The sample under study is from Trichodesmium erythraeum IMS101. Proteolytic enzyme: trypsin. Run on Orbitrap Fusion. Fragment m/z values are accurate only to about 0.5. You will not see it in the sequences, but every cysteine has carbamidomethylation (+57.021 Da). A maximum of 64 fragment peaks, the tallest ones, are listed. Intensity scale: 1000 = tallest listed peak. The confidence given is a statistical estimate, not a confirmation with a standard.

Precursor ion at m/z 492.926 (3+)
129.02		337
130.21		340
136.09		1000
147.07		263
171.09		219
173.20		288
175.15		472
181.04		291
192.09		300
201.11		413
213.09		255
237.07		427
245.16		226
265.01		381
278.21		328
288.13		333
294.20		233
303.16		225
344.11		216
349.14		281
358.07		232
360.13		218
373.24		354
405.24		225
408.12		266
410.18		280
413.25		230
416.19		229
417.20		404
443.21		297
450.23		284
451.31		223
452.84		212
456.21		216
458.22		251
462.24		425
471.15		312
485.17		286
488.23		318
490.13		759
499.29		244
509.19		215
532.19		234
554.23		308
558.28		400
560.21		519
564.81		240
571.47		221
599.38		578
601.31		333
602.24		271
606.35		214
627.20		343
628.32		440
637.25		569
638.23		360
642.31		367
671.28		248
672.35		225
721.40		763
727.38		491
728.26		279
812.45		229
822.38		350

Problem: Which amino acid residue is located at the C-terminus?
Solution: Residue: lysine (K).

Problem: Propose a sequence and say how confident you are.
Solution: RQVSQAGIFPDMK
Probability correct: 99%

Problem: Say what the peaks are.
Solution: 129.02 a1 or y1-H2O | 147.07 y1 | 278.21 y2 | 471.15 b4 | 490.13 y4 | 599.38 b5 | 637.25 y5 | 727.38 b7 | 728.26 b7 isotope